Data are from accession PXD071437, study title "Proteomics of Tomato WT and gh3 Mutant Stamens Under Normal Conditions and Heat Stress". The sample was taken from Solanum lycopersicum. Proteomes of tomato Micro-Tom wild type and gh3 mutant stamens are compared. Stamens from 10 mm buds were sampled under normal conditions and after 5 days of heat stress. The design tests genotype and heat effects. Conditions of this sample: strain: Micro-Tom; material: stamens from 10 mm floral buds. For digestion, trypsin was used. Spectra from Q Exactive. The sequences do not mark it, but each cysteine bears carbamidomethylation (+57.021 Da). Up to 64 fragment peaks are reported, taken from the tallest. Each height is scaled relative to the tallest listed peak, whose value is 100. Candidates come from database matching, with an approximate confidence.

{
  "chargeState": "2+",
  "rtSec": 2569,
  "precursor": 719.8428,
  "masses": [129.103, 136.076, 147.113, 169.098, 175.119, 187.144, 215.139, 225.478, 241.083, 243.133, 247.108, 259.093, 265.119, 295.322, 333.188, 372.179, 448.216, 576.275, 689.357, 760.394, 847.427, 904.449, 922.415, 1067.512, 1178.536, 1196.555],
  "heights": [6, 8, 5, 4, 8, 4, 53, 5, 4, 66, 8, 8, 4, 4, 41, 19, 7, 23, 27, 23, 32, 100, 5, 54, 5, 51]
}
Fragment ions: {"Y immonium": 136.076, "y1": 175.119, "a2": 215.139, "int(EE-H2O)": 241.083, "b2": 243.133, "int(EE)": 259.093, "y3": 333.188, "b3": 372.179, "y4": 448.216, "y5": 576.275, "y6": 689.357, "y7": 760.394, "y8": 847.427, "y9": 904.449, "y10": 1067.512, "y11-H2O": 1178.536, "y11": 1196.555}
Rank 1: LEEYGSAIQDGTR (high)
Modified residues: none; Error: -1.8 ppm; Explained intensity: 92%; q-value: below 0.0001; Protein match: Serine/threonine-protein phosphatase 5 (PP5, Q84K11); Species: Solanum lycopersicum; Measured neutral mass: 1437.671 Da; Order taken from the database: L1-E2, G11-T12